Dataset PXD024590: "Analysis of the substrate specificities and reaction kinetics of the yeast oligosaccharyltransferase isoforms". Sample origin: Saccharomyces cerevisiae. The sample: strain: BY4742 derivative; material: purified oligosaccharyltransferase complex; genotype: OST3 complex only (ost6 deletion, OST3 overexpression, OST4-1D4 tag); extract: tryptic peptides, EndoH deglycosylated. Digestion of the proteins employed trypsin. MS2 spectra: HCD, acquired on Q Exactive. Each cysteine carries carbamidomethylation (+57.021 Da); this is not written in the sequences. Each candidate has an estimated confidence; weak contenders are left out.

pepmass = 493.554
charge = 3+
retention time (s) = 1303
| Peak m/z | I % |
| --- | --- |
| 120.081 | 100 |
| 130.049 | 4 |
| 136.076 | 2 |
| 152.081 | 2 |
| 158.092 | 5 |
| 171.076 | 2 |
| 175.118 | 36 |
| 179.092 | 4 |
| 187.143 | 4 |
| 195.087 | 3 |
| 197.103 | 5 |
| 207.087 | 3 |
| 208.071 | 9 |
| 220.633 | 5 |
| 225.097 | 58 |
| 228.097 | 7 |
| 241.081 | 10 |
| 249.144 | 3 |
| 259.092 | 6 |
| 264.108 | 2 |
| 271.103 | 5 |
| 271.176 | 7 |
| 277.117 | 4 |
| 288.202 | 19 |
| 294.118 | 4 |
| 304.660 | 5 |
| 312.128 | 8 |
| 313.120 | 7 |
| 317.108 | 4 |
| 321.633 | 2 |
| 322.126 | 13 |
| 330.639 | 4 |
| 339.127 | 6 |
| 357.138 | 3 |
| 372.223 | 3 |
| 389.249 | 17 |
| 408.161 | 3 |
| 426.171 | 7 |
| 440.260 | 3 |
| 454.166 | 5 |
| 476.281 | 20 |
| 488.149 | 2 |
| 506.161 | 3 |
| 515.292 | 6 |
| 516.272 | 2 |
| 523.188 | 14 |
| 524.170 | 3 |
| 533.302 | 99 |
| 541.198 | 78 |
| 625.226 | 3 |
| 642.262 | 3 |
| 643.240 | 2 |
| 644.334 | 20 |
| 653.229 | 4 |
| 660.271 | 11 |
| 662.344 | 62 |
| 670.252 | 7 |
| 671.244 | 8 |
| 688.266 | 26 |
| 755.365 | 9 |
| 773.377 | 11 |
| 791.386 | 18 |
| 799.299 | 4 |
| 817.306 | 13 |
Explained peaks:
* 120.081 = imm. F
* 158.092 = y1-NH3
* 175.118 = y1
* 197.103 = a2
* 207.087 = b2-H2O
* 225.097 = b2
* 241.081 = internal-EE-H2O
* 259.092 = internal-EE
* 271.103 = b5(2+)
* 271.176 = y2-NH3
* 277.117 = internal-FE
* 288.202 = y2
* 294.118 = b3-H2O
* 312.128 = b3
* 317.108 = internal-SND
* 372.223 = y3-NH3
* 389.249 = y3
* 408.161 = b4-H2O
* 426.171 = b4
* 454.166 = internal-HSND
* 476.281 = y4
* 515.292 = y5-H2O
* 516.272 = y5-NH3
* 523.188 = b5-H2O
* 524.170 = b5-NH3
* 533.302 = y5
* 541.198 = b5
* 644.334 = y6-H2O
* 660.271 = a6
* 662.344 = y6
* 670.252 = b6-H2O
* 671.244 = b6-NH3
* 688.266 = b6
* 773.377 = y7-H2O
* 791.386 = y7
* 799.299 = b7-H2O
* 817.306 = b7
Peptide matches:
1) SHSNDFEEGSTIR [high, 99%]
Modifications: none | Chemical formula: C60H91N19O25 | Explained intensity: 86% | Cleavages seen: 11 of 12 | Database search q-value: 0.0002 | Protein's organism: Saccharomyces cerevisiae